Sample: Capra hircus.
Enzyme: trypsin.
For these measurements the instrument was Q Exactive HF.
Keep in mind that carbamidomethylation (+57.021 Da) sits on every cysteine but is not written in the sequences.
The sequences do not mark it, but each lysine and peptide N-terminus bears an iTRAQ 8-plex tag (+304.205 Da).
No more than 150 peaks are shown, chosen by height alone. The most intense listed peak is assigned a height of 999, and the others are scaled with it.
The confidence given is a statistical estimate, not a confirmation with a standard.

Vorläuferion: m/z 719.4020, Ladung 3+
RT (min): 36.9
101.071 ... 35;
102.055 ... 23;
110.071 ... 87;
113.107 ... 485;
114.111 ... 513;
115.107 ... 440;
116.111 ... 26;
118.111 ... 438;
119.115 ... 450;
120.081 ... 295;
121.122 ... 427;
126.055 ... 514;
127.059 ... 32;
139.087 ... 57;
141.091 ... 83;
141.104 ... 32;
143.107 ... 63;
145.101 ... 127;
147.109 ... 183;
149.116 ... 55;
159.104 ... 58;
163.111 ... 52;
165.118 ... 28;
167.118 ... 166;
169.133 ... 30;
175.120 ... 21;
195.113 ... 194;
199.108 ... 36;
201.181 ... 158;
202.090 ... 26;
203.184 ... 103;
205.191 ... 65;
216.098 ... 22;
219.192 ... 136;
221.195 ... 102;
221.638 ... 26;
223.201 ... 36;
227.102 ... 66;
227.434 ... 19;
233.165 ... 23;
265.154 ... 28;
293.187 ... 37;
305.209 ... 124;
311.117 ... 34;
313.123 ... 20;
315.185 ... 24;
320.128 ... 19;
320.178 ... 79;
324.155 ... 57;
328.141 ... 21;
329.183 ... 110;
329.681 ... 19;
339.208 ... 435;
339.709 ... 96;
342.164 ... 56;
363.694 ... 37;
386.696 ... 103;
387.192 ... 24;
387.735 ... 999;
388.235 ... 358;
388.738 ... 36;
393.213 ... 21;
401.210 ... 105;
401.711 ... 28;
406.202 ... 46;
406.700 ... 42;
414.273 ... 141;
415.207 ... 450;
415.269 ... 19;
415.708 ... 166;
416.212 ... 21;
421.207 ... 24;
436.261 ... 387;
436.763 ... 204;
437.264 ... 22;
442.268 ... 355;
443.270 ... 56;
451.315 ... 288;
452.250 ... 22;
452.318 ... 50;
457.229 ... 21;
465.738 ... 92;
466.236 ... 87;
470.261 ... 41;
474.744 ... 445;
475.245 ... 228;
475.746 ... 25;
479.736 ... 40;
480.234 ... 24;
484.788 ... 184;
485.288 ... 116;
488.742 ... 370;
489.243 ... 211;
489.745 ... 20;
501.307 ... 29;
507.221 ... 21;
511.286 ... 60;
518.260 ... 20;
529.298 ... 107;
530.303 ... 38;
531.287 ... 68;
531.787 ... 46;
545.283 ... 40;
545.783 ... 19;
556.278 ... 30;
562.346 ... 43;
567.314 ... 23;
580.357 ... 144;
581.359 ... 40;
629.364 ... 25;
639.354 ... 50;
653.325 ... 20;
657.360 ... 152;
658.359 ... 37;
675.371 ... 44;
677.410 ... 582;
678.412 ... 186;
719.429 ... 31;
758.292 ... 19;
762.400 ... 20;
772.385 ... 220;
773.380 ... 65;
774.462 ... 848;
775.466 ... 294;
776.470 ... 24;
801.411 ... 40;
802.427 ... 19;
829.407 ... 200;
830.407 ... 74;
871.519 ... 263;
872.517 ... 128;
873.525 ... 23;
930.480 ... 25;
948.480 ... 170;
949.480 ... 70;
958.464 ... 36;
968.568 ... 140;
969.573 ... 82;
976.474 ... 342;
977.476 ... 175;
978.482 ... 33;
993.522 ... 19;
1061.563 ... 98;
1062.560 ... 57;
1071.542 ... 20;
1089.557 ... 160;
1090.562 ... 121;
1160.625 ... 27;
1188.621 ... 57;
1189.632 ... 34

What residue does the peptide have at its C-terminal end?
Lysine, symbol K.

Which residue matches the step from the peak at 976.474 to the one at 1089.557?
The spacing of 113.083 matches leucine or isoleucine (L/I), whose residue mass is 113.084.

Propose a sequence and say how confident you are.
HSQN[Deamidated]GFIVPPPPEK (almost certain, 99%)

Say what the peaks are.
387.74 y4++, 774.46 y4, 677.41 y3, 114.11 reporter, 113.11 reporter, 119.12 reporter, 415.21 b5++, 115.11 reporter, 118.11 reporter, 339.21 y3++, 121.12 reporter, 436.26 y5++, 488.74 b6++, 388.24 y4++ iso1, 442.27 b1, 976.47 b6, 775.47 y4 iso1, 451.32 y1, 871.52 y5, 772.39 b4, 489.24 b6++ iso1, 436.76 y5++ iso1, 829.41 b5, 195.11 internal-PP, 678.41 y3 iso1, 484.79 y6++, 977.48 b6 iso1, 948.48 a6, 415.71 b5++ iso1, 167.12 internal-PP-CO, 1089.56 b7, 657.36 b3, 580.36 y2, 414.27 a1, 968.57 y6, 872.52 y5 iso1, 305.21 tag ion, 1090.56 b7 iso1, 485.29 y6++ iso1, 329.18 b3++, 529.30 b2, 386.70 b4++, 1061.56 a7, 339.71 y3++ iso1, 110.07 immonium H, 969.57 y6 iso1, 320.18 b3-H2O++, 830.41 b5 iso1, 949.48 a6 iso1, 227.10 internal-PE, 511.29 b2-H2O, 1062.56 a7 iso1, 324.16 internal-PPE, 1188.62 b8, 443.27 b1 iso1, 639.35 b3-H2O, 452.32 y1 iso1, 406.20 b5-H2O++, 562.35 y2-H2O, 406.70 b5-H2O++ iso1, 479.74 b6-H2O++, 801.41 a5, 545.28 b7++, 581.36 y2 iso1, 530.30 b2 iso1, 658.36 b3 iso1, 199.11 internal-PE-CO, 388.74 y4++ iso2, 958.46 b6-H2O, 101.07 immonium Q, 1189.63 b8 iso1, 978.48 b6 iso2, 501.31 a2, 265.15 b2++, 1160.63 a8, 116.11 reporter, 221.64 b1++, 629.36 a3, 776.47 y4 iso2, 480.23 b6-H2O++ iso1, 421.21 internal-PPPE, 873.53 y5 iso2, 102.06 immonium E, 437.26 y5++ iso2, 216.10 internal-SQ, 416.21 b5++ iso2, 1071.54 b7-H2O, 518.26 internal-PPPPE, 489.75 b6++ iso2, 545.78 b7++ iso1

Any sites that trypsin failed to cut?
Count: 0.

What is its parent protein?
Sorting nexin-1 (SNX1, A0A452FL08), residues 201 to 214 (other genes whose proteins hold it: 2).

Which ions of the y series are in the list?
y1, y2, y3, y4, y5 and y6.